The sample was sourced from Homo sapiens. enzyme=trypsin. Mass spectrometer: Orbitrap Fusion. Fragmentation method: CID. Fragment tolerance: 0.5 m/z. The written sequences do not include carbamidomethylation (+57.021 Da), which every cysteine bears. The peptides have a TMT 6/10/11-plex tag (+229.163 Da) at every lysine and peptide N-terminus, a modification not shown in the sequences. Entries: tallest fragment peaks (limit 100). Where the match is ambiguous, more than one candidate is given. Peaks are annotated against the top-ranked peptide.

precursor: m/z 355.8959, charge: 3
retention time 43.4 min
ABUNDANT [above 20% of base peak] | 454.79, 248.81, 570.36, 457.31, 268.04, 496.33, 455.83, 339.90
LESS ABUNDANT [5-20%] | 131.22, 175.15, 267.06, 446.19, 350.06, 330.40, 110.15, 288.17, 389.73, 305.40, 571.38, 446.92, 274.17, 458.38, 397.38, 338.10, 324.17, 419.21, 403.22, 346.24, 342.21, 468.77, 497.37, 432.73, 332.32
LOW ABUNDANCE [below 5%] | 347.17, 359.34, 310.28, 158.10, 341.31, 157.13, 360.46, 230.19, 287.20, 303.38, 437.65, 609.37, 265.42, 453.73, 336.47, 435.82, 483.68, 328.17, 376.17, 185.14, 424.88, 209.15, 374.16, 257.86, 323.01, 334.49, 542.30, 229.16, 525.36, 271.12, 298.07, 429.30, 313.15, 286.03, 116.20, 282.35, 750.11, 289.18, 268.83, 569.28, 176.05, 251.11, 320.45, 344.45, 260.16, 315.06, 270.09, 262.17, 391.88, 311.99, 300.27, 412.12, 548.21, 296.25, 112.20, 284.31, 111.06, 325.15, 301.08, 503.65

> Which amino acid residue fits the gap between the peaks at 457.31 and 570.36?
The difference is 113.05, which corresponds to leucine or isoleucine (L/I), residue mass 113.08.

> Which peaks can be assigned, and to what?
175.15: y1, 288.17: y2, 359.34: y3, 496.33: y4, 248.81: y4++, 609.37: y5, 305.40: y5++, 287.20: b1, 457.31: b3, 570.36: b4, 389.73: b6++, 446.19: b7++, 157.13: y1-H2O, 158.10: y1-NH3, 342.21: y3-NH3, 350.06: precursor-H2O+++, 110.15: immonium H, 458.38: b3 M+1, 497.37: y4 M+1, 571.38: b4 M+1

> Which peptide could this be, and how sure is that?
GAVLHALR [almost certain]

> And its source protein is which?
Ribosome assembly protein METTL17, mitochondrial (METTL17, Q9H7H0), residues 132 to 139.

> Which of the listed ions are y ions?
y1, y2, y3, y4 and y5.

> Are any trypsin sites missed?
No missed cleavages.